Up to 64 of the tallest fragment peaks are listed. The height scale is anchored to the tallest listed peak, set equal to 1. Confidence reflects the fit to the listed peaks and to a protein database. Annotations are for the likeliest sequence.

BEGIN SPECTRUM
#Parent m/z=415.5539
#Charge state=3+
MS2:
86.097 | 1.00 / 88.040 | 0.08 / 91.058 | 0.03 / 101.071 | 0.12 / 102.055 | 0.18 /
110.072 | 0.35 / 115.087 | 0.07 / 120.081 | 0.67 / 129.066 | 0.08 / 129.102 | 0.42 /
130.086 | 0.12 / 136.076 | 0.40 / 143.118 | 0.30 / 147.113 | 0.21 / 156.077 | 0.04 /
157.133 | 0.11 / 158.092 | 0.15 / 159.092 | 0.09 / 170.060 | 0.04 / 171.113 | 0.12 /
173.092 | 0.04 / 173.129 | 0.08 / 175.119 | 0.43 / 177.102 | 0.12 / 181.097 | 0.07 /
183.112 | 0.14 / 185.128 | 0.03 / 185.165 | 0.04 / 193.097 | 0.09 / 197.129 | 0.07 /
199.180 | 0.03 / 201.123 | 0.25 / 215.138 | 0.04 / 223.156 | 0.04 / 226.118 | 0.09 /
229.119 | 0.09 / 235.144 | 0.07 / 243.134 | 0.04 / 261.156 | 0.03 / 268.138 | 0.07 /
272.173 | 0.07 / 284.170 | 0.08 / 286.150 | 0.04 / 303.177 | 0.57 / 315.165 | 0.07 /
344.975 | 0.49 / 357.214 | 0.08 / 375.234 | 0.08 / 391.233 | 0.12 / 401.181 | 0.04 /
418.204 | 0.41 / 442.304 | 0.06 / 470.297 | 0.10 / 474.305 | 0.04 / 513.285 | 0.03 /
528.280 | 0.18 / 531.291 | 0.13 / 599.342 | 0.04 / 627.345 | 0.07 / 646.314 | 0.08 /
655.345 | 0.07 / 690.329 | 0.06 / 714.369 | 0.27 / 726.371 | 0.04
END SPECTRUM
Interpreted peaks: 86.097 is Imm-L/I; 303.177 is y3; 175.119 is y1; 418.204 is y4; 714.369 is b6; 102.055 is Imm-E; 158.092 is y1-NH3; 531.291 is y5; 470.297 is b4; 88.040 is Imm-D; 646.314 is y6; 357.214 is b3; 442.304 is a4; 286.150 is y3-NH3; 599.342 is b5; 401.181 is y4-NH3; 513.285 is y5-H2O
Assignment: KLDLEDLDGAR
How sure: very high
Modified residues: none
Calculated monoisotopic mass: 1243.6408 Da
Mass error: -0.8 ppm
Matched intensity: 38%
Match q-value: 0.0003
Peptide ends: one end was not made by the enzyme
Residues the ladder does not order: K1-D3, G9-A10

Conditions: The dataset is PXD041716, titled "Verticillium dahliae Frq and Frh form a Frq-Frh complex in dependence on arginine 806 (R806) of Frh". Derived from Verticillium dahliae JR2. Sample details: strain: JR2; material: mycelium; medium: simulated xylem medium; time: 2 days; extract: GFP pull-down eluate. The digest was prepared with trypsin. The data come from Q Exactive HF. Where isotope peaks gave a fragment's charge, it was converted to its singly charged m/z.